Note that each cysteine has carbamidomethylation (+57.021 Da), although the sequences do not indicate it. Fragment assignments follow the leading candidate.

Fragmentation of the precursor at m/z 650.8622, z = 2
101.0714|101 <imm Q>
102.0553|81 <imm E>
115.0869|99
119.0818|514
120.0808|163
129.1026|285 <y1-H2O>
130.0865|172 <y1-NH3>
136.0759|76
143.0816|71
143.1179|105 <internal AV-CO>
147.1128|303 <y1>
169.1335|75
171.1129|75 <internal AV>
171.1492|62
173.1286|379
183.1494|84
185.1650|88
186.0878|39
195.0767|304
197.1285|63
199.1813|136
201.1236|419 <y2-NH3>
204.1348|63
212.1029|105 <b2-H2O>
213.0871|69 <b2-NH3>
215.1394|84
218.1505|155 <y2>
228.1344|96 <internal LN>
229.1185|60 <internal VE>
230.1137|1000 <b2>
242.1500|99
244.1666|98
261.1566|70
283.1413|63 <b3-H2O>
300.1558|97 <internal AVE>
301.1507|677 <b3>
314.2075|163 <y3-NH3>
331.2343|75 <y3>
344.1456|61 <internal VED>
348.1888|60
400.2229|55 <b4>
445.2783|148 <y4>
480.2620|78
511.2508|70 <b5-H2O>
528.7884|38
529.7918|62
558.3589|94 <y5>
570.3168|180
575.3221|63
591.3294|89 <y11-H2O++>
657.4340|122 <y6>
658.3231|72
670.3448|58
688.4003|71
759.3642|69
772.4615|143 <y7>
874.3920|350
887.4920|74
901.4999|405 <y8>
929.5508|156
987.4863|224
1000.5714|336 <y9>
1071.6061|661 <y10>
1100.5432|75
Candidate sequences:
#1 TQAVEDVLNIAK	secure, 99%
Modifications: none
Calculated monoisotopic mass: 1299.7034 Da
Precursor error: +4.9 ppm
Cleavages seen: 10 of 11
Organism: Homo sapiens

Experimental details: Taxonomy: Homo sapiens. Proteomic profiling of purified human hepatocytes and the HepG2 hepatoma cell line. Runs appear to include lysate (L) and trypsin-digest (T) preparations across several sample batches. Recorded for this sample: method: Q Exactive, LC-MS/MS. Fragmentation was carried out by HCD.